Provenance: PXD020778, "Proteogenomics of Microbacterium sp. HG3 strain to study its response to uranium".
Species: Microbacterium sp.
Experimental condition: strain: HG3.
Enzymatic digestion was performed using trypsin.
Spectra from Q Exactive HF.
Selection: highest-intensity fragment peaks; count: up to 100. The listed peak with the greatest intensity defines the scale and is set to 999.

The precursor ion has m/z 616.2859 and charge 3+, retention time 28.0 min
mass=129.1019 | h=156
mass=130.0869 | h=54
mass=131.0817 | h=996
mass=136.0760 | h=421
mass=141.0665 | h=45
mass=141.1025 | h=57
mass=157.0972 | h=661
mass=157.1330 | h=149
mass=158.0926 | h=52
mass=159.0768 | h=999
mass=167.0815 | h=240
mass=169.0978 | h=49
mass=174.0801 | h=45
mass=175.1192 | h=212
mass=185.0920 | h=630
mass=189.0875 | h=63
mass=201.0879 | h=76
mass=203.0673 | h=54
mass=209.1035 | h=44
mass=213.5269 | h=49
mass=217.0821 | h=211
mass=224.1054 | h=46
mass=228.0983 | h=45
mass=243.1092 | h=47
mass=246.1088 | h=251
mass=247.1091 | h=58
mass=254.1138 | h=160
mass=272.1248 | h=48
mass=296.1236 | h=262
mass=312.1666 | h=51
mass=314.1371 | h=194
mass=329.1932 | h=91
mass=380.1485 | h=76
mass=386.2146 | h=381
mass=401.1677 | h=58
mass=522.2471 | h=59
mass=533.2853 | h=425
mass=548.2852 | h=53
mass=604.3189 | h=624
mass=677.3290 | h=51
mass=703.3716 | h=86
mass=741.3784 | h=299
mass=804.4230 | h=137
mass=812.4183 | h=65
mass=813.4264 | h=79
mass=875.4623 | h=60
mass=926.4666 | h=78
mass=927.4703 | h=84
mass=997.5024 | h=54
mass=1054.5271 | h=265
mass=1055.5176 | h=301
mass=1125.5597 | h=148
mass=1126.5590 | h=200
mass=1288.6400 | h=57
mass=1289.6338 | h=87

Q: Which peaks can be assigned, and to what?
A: 175.12 [y1], 329.19 [y3], 386.21 [y4], 533.29 [y5], 604.32 [y6], 741.38 [y7], 812.42 [y8], 926.47 [y9], 997.50 [y10], 1054.53 [y11], 1125.56 [y12], 1288.64 [y13], 159.08 [b2], 246.11 [b3], 158.09 [y1-NH3], 312.17 [y3-NH3], 141.07 [b2-H2O], 228.10 [b3-H2O], 131.08 [a2], 157.10 [internal-SP-CO], 167.08 [internal-SP-H2O], 185.09 [internal-SP], 189.09 [internal-SE-CO], 209.10 [internal-AH], 217.08 [internal-SE], 243.11 [internal-GAN], 254.11 [internal-SPS-H2O], 272.12 [internal-SPS], 296.12 [internal-PSE-H2O], 314.14 [internal-PSE], 380.15 [internal-SEY], 401.17 [internal-SPSE], 136.08 [immonium Y], 927.47 [y9 iso1], 1126.56 [y12 iso1], 1289.63 [y13 iso1]

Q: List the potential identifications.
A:
#1 SASPSEYAGANAHAFGPGR - high, 99%

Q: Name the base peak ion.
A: m/z 159.0768 is assigned as b2, that is, the first 2 residues (SA), charge 1+.

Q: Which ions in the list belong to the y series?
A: y1, y3, y4, y5, y6, y7, y8, y9, y10, y11, y12 and y13.

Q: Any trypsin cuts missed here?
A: No.